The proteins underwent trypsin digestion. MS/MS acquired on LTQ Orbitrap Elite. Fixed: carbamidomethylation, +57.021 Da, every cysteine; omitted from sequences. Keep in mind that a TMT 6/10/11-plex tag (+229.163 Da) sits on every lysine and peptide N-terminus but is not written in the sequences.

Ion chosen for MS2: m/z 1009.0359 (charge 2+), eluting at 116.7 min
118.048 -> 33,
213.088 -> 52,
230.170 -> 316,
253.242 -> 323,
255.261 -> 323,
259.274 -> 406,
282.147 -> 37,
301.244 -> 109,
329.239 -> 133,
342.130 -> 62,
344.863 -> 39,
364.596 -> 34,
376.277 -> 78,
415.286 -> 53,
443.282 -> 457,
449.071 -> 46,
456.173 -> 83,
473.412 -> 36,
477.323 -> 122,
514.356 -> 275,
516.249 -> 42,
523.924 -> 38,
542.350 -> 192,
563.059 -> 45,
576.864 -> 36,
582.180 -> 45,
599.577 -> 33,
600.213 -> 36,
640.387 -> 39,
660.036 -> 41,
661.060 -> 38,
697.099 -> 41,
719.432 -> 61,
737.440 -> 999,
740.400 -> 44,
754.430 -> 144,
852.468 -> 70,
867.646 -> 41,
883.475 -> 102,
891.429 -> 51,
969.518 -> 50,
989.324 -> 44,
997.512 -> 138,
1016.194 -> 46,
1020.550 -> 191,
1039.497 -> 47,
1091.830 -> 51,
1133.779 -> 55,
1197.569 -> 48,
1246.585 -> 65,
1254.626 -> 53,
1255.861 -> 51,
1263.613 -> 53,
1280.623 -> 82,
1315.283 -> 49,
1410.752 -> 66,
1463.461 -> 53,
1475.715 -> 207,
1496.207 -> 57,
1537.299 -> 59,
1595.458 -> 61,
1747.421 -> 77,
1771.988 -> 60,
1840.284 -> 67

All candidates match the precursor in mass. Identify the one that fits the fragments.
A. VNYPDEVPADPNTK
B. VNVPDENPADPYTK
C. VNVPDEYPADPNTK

VNVPDENPADPYTK, listed as B.

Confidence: 0.99
Peak assignments:
ion	m/z
int. PD	213.088
cleaved tag	230.170
a_1	301.244
b_1	329.239
int. PDE	342.130
y_1	376.277
a_2	415.286
b_2	443.282
int. PDEN	456.173
y_2	477.323
a_3	514.356
b_3	542.350
y_3	640.387
y_4-H2O	719.432
y_4	737.440
b_5	754.430
y_5	852.468
b_6	883.475
a_7	969.518
b_7	997.512
y_7	1020.550
b_10-NH3	1263.613
b_10	1280.623
y_11	1475.715